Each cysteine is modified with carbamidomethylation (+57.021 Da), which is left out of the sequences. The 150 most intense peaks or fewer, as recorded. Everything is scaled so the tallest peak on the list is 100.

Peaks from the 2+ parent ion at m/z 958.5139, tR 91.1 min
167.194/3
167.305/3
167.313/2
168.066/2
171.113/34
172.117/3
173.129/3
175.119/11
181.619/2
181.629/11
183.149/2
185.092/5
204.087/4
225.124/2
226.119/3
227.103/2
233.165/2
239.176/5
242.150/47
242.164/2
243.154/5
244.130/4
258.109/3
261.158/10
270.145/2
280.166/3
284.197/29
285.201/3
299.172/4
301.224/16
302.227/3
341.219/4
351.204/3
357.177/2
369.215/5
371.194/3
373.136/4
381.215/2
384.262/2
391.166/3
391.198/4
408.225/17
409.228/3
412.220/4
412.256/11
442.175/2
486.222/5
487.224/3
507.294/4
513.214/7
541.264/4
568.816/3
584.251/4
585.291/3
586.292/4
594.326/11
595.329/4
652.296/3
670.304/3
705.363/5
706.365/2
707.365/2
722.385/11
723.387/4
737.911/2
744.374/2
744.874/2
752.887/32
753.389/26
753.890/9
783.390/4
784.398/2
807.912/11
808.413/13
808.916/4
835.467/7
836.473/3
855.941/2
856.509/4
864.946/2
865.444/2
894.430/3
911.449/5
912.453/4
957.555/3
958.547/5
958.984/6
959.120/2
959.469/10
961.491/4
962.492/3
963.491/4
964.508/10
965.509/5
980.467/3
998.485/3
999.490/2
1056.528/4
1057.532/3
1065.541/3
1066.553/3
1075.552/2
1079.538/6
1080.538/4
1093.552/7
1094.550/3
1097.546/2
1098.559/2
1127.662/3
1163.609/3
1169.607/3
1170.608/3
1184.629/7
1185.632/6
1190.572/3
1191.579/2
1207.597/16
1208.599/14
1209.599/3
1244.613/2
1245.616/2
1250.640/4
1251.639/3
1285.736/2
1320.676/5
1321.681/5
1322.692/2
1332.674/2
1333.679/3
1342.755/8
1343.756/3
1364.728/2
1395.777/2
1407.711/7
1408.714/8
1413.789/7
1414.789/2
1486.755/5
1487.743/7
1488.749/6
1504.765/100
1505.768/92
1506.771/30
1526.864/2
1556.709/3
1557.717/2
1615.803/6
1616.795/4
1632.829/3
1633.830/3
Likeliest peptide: AVLQPSINEEIQSVFNK
Certainty: very strong
Not ruled out: nothing close
Formula: C85H138N22O28
Monoisotopic mass: 1915.0051 Da
Error: +4.3 ppm
Explained intensity: 70%
Neutral mass: 1915.013 Da
Order taken from the database: A1-V2, N16-K17
Peak annotations:
ion	m/z
b2+	171.113
b2+ M+1	172.117
internal PS	185.092
internal QP	226.119
internal LQ	242.150
internal LQ M+1	243.154
y2-NH3+	244.130
y2+	261.158
b3+	284.197
b3+ M+1	285.201
internal VLQ	341.219
internal INE	357.177
internal EIQ	371.194
internal NEE	373.136
a4+	384.262
y3-NH3+	391.198
y3+	408.225
y3+ M+1	409.228
internal PSIN	412.220
b4+	412.256
internal INEE	486.222
internal INEE M+1	487.224
y4+	507.294
internal PSINE	541.264
y5+	594.326
y5+ M+1	595.329
internal PSINEE	670.304
y6-NH3+	705.363
y6-NH3+ M+1	706.365
y6-NH3+ M+2	707.365
y6+	722.385
y6+ M+1	723.387
y13-NH3++	744.374
y13-NH3++ M+1	744.874
y13++	752.887
y13++ M+1	753.389
y13++ M+2	753.890
y14-H2O++	807.912
y14-H2O++ M+1	808.413
y14-H2O++ M+2	808.916
y7+	835.467
y7+ M+1	836.473
y15-NH3++	864.946
y15-NH3++ M+1	865.444
y8+	964.508
y8+ M+1	965.509
y9-H2O+	1075.552
y9+	1093.552
y9+ M+1	1094.550
y10-NH3+	1190.572
y10-NH3+ M+1	1191.579
y10+	1207.597
y10+ M+1	1208.599
y10+ M+2	1209.599
y11+	1320.676
y11+ M+1	1321.681
y11+ M+2	1322.692
y12+	1407.711
y12+ M+1	1408.714
y13-H2O+	1486.755
y13-NH3+	1487.743
y13-NH3+ M+1	1488.749
y13+	1504.765
y13+ M+1	1505.768
y13+ M+2	1506.771
y14-NH3+	1615.803
y14-NH3+ M+1	1616.795
y14+	1632.829
y14+ M+1	1633.830

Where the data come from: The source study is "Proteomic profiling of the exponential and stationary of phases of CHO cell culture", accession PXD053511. The sample material stems from Cricetulus griseus. Recorded for this sample: strain: CHO-K1GS (non-antibody producing); material: cell pellet; medium: CD FortiCHO with 4 mM L-glutamine; treatment: cycloheximide before harvest; dose: 100 µg/ml for 5 min; time: 96 h (exponential phase). The proteins were cleaved with trypsin. MS instrument: Orbitrap Eclipse | fragmentation: HCD.